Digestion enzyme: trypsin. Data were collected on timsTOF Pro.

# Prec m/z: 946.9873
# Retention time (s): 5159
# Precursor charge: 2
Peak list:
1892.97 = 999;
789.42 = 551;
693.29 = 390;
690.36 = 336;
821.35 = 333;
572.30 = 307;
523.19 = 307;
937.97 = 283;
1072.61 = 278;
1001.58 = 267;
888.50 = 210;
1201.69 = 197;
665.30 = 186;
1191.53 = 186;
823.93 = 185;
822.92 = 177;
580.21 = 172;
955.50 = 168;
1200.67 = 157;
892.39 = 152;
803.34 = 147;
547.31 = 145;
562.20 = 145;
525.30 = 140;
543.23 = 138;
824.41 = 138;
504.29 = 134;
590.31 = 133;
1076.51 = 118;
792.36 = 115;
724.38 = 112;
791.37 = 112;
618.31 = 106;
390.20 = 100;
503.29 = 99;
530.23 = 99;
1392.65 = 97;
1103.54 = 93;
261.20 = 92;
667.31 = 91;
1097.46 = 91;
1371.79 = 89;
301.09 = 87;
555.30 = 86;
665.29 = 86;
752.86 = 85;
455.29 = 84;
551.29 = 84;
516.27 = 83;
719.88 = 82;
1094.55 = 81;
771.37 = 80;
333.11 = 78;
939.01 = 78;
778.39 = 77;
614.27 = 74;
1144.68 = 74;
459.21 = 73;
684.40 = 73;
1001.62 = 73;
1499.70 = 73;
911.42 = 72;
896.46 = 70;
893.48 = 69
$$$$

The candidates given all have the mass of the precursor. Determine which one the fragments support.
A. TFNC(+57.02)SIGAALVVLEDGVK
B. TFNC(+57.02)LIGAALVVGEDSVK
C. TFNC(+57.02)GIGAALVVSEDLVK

Candidate C.

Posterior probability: 99%
Explained peaks:
523.19	b4
562.20	b5-H2O
580.21	b5
665.30	a6
690.36	y6
693.29	b6
789.42	y7
803.34	b8-H2O
821.35	b8
822.92	y16(2+)
888.50	y8
892.39	b9
896.46	y17(2+)
937.97	parent-H2O(2+)
1001.58	y9
1072.61	y10
1200.67	y12
1892.97	parent